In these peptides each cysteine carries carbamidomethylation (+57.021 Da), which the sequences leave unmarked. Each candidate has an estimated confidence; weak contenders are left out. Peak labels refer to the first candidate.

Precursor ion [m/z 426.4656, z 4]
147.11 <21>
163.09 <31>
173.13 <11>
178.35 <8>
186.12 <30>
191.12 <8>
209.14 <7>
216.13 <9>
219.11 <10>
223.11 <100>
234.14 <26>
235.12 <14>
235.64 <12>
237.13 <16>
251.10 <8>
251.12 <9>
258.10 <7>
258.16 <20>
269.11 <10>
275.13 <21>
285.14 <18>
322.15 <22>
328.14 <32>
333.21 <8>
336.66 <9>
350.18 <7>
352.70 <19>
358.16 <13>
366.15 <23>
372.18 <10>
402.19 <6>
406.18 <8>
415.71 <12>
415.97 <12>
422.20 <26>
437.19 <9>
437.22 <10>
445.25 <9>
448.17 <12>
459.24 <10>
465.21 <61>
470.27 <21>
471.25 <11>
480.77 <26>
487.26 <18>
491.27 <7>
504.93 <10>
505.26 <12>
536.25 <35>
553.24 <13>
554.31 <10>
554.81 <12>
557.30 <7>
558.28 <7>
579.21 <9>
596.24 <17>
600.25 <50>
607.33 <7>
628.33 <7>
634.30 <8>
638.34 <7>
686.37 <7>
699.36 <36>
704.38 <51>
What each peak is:
m/z 704.38: y6
m/z 328.14: b2
m/z 163.09: a1
m/z 234.14: y2
m/z 480.77: y9++
m/z 147.11: y1
m/z 470.27: y4
m/z 352.70: y6++
m/z 596.24: b4
m/z 235.64: y4++
m/z 505.26: y13+++ iso1
m/z 554.81: y10++ iso1
m/z 504.93: y13+++
m/z 554.31: y10++
m/z 372.18: int. PHH
m/z 459.24: y12+++
m/z 216.13: y2-H2O
m/z 445.25: y8++
m/z 333.21: y3
m/z 607.33: y5
m/z 558.28: int. PHHVS
m/z 686.37: y6-H2O
Candidates:
1. (carb)-FHHMFAGKPHHVSK | 60%

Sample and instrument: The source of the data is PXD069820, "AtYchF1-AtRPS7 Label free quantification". Species sampled: Arabidopsis thaliana. Conditions of this sample: material: whole seedlings; time: 11 days old. Cleavage enzyme: trypsin. Mass spectrometer: Orbitrap Fusion Lumos. Fragmentation method: HCD.